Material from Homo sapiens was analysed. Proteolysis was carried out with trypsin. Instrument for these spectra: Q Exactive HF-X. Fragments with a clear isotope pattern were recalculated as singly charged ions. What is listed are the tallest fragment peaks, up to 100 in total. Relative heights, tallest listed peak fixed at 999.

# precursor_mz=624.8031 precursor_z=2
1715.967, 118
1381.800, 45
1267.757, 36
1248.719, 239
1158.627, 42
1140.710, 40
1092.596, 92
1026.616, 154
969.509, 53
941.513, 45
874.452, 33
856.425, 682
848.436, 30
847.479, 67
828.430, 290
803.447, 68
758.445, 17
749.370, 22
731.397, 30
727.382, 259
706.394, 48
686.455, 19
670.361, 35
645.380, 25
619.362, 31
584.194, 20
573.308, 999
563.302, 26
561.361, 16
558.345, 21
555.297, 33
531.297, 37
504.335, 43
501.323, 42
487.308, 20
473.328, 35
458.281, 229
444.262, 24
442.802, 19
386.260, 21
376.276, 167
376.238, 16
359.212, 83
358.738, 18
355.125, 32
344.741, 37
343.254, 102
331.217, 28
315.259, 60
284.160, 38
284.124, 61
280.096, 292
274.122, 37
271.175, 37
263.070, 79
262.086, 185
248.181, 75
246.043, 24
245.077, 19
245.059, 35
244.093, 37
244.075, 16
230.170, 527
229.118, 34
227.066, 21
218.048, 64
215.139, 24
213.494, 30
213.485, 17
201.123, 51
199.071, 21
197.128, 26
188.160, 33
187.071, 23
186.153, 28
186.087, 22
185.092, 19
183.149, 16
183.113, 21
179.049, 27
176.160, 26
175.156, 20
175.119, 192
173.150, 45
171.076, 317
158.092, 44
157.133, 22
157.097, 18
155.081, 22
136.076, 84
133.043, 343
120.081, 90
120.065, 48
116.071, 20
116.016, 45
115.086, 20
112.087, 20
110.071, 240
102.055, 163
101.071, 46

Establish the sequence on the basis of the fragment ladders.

With m/z 624.8031 and charge 2+, the precursor has a neutral mass of 1247.592 Da.

From a start of one proton (1.007), the b ions read from the N-terminal end:
b1 343.254: +342.247 = L/I with the terminal +229.16
b2 458.281: +115.027 = D
b3 573.308: +115.027 = D
b4 670.361: +97.053 = P
b5 727.382: +57.021 = G
b6 856.425: +129.043 = E
b7 969.509: +113.084 = L/I
Difference between MH+ less water and the last b ion: 261.08 = tentatively C(+57.02) + T, or M(+15.99) + N, order unknown

These steps get as far as [+229.1629]-LDDPGEL[gap 261.08], leaving the gaps open. L = Leu or Ile.

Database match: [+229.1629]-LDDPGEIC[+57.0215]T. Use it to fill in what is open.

The gap of 261.08 is C[+57.0215]T, calculated 261.078.
Total: 1247.591 Da calculated, 1247.592 Da from the precursor.

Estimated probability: 0.99
Peak annotations: 120.065 [y(1)], 280.096 [y(2)], 343.254 [b(1)], 458.281 [b(2)], 573.308 [b(3)], 670.361 [b(4)], 727.382 [b(5)], 856.425 [b(6)], 969.509 [b(7)], 102.055 [y(1)-H2O], 262.086 [y(2)-H2O], 555.297 [b(3)-H2O], 315.259 [a(1)], 828.430 [a(6)], 941.513 [a(7)], 284.124 [int PGE], 133.043 [imm C(cam)], 230.170 [whole tag]